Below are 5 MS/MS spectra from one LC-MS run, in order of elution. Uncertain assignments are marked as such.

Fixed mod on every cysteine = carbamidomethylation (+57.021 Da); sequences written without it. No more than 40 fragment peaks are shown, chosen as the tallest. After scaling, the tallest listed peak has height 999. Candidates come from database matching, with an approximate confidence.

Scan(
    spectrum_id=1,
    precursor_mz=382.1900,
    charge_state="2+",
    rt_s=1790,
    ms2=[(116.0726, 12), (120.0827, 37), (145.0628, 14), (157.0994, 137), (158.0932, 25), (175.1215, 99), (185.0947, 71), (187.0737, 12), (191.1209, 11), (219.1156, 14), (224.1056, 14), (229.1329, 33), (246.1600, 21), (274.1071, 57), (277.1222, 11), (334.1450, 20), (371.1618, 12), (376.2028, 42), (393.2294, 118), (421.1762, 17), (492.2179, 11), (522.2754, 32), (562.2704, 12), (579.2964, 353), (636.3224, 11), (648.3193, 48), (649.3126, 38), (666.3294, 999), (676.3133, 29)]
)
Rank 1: PSGEFAR
Confidence in the match: 0.90
Calculated mass: 762.3661 Da
Stretches of unproven order: none
Annotation: 175.1215 -> y1; 246.1600 -> y2; 393.2294 -> y3; 522.2754 -> y4; 579.2964 -> y5; 666.3294 -> y6; 185.0947 -> b2; 371.1618 -> b4; 158.0932 -> y1-NH3; 229.1329 -> y2-NH3; 376.2028 -> y3-NH3; 562.2704 -> y5-NH3; 648.3193 -> y6-H2O; 224.1056 -> b3-H2O; 157.0994 -> a2; 145.0628 -> int(SG); 187.0737 -> int(GE); 191.1209 -> int(FA-CO); 219.1156 -> int(FA); 274.1071 -> int(SGE); 277.1222 -> int(EF); 334.1450 -> int(GEF); 421.1762 -> int(SGEF); 120.0827 -> Imm-F

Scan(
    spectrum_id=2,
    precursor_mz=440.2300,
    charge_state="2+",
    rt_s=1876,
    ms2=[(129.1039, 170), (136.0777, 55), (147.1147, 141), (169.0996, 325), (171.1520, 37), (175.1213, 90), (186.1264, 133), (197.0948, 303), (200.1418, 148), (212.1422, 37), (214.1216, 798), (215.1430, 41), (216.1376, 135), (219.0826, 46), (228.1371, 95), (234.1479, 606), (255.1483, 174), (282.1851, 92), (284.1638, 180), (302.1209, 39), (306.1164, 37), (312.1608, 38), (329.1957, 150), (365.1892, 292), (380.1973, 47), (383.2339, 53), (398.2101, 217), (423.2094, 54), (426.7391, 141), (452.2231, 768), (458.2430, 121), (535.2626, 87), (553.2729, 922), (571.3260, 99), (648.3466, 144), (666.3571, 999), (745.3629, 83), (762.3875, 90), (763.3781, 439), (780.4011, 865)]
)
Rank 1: VNLTSMSK
Confidence in the match: 0.90
Calculated mass: 878.4532 Da
Stretches of unproven order: none
Annotation: 147.1147 -> y1; 234.1479 -> y2; 365.1892 -> y3; 452.2231 -> y4; 553.2729 -> y5; 666.3571 -> y6; 780.4011 -> y7; 214.1216 -> b2; 129.1039 -> y1-H2O; 216.1376 -> y2-H2O; 535.2626 -> y5-H2O; 648.3466 -> y6-H2O; 762.3875 -> y7-H2O; 763.3781 -> y7-NH3; 197.0948 -> b2-NH3; 186.1264 -> a2; 200.1418 -> int(NL-CO); 215.1430 -> int(LT); 219.0826 -> int(SM); 228.1371 -> int(NL); 306.1164 -> int(SMS)

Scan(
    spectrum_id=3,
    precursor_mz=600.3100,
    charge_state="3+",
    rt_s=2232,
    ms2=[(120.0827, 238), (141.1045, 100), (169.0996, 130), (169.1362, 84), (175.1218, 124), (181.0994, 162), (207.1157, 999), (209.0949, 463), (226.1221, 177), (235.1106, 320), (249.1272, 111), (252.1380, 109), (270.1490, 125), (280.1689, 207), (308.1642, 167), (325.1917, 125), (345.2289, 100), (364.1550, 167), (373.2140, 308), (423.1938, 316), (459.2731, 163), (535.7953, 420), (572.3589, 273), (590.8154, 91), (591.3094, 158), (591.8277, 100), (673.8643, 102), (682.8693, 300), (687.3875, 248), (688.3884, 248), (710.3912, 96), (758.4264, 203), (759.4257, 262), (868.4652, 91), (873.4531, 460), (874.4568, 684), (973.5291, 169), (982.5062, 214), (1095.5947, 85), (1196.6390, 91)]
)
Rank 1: EQ[Deamidated]NLRQGVDADINGLR
Confidence in the match: 0.40
Other candidates: EQNLRQ[Deamidated]GVDADINGLR, probability 0.25; EQN[Deamidated]LRQGVDADINGLR, probability 0.20
The fragments leave the site open.
Annotation, assuming the first: 175.1218 -> y1; 345.2289 -> y3; 459.2731 -> y4; 572.3589 -> y5; 687.3875 -> y6; 758.4264 -> y7; 873.4531 -> y8

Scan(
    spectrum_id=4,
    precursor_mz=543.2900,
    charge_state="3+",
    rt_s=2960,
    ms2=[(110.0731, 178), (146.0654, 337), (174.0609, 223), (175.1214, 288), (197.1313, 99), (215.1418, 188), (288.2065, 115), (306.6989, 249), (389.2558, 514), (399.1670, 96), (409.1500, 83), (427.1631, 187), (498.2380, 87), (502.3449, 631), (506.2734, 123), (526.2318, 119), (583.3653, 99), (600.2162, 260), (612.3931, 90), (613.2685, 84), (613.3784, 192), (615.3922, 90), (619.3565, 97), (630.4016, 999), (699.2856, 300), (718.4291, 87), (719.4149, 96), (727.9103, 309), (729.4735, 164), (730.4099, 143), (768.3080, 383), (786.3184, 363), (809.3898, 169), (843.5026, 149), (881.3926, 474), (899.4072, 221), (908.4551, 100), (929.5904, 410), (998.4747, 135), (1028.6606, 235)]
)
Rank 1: [Acetyl]-MDSSHVSLVQLTLR
Confidence in the match: 0.99
Calculated mass: 1626.8399 Da
Stretches of unproven order: D2-S4
Annotation: 175.1214 -> y1; 288.2065 -> y2; 389.2558 -> y3; 502.3449 -> y4; 630.4016 -> y5; 729.4735 -> y6; 929.5904 -> y8; 1028.6606 -> y9; 583.3653 -> y10++; 727.9103 -> y13++; 174.0609 -> b1; 600.2162 -> b5; 699.2856 -> b6; 786.3184 -> b7; 899.4072 -> b8; 998.4747 -> b9; 612.3931 -> y5-H2O; 613.3784 -> y5-NH3; 306.6989 -> y5-H2O++; 768.3080 -> b7-H2O; 881.3926 -> b8-H2O; 146.0654 -> a1; 197.1313 -> int(LT-H2O); 215.1418 -> int(LT); 427.1631 -> int(DSSH); 110.0731 -> Imm-H

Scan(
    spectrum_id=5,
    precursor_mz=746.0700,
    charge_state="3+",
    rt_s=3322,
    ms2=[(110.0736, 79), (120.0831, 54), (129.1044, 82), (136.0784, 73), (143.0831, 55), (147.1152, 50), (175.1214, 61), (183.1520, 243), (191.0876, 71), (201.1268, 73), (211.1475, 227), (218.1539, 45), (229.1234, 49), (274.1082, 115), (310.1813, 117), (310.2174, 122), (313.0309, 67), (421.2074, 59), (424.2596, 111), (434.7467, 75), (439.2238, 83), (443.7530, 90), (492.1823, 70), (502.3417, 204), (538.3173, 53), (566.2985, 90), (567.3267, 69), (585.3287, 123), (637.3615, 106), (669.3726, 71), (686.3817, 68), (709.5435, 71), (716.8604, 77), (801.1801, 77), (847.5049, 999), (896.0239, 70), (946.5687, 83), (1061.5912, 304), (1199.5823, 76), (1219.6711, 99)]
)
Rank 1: PLSSTVTLSMSADVPLVVEYK
Confidence in the match: 0.99
Calculated mass: 2235.1708 Da
Stretches of unproven order: P1-L2, S3-V6, L8-M10, S11-A12, P15-L16
Annotation: 147.1152 -> y1; 310.1813 -> y2; 439.2238 -> y3; 637.3615 -> y5; 847.5049 -> y7; 424.2596 -> y7++; 946.5687 -> y8; 1061.5912 -> y9; 1219.6711 -> y11; 211.1475 -> b2; 585.3287 -> b6; 686.3817 -> b7; 129.1044 -> y1-H2O; 421.2074 -> y3-H2O; 567.3267 -> b6-H2O; 183.1520 -> a2; 201.1268 -> int(LS); 274.1082 -> int(SAD); 310.2174 -> int(VPL); 136.0784 -> Imm-Y

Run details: This sample is of Homo sapiens origin. Acquired with HCD fragmentation.